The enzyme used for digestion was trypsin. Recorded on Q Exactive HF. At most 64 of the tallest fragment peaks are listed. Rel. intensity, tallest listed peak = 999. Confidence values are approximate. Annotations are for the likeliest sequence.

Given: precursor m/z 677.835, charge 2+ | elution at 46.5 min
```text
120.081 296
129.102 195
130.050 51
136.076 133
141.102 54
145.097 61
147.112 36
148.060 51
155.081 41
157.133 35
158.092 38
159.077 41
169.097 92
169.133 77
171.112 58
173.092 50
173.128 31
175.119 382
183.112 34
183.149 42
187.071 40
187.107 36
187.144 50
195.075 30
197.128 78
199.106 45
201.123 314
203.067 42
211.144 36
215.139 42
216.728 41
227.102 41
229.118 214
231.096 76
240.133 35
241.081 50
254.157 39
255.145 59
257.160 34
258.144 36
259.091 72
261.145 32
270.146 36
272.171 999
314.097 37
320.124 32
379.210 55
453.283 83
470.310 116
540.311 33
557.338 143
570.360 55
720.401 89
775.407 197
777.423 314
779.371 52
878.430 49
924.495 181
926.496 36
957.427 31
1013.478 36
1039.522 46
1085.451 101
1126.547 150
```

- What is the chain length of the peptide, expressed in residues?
  Residues: 12.

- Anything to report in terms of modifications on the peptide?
  Nope.

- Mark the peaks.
  175.119: y1
470.310: y4
557.338: y5
720.401: y6
777.423: y7
924.495: y8
1039.522: y9
1126.547: y10
229.118: b2
158.092: y1-17
257.160: y2-17
453.283: y4-17
540.311: y5-17
201.123: a2
169.133: int. PV-28
197.128: int. PV
203.067: int. SD
320.124: int. DFG
120.081: imm. F
136.076: imm. Y

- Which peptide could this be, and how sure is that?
  VESDFGYSPVVR
Conf.: 0.99

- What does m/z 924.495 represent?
  The signal at m/z 924.495 is annotated y8: the last 8 residues (FGYSPVVR), charge 1+.

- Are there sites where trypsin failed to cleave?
  None present.

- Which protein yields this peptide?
  Vacuolar protein sorting-associated protein 17 (AnigIFM63604_006843, A0A254U4X6, Aspergillus niger), residues 232 to 243 (not unique: other genes encoding it, 10).

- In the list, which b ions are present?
  b2.